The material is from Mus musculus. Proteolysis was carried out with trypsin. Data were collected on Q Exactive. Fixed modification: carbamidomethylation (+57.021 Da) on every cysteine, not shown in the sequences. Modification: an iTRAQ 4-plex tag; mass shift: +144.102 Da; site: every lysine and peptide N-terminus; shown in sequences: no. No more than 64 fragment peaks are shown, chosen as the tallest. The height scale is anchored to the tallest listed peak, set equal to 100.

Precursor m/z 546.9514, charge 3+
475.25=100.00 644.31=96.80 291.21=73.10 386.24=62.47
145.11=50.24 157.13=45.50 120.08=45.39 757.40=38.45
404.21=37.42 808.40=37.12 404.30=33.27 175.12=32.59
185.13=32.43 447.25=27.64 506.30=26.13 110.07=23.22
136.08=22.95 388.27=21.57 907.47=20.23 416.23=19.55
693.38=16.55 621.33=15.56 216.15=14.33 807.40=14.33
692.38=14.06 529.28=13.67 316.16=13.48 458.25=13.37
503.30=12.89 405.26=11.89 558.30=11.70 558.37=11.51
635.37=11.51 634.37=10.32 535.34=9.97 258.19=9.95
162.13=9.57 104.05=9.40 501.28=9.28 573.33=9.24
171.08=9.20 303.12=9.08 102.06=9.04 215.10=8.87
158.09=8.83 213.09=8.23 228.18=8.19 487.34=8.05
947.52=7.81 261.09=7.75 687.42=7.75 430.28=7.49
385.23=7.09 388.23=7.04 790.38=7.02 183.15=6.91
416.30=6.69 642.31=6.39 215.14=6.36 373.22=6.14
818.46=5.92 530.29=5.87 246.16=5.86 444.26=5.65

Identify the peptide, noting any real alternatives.
QNAADIM(ox)EAMLK (confidence 0.90) / QNAADIMEAM(ox)LK (confidence 0.05)
The doubt is over which residue is modified.

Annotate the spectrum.
mz,ion
644.31,b5
291.21,y1
145.11,cleaved tag
757.40,b6
404.30,y2
529.28,b4
458.25,b3
535.34,y3
104.05,M immonium
102.06,E immonium
818.46,y6-CH4SO

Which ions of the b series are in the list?
b3, b4, b5 and b6.

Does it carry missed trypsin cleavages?
No missed cleavages.

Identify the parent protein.
A-kinase anchor protein 4 (Akap4, Q60662), residues 416 to 427 (not unique: other genes encoding it, 1).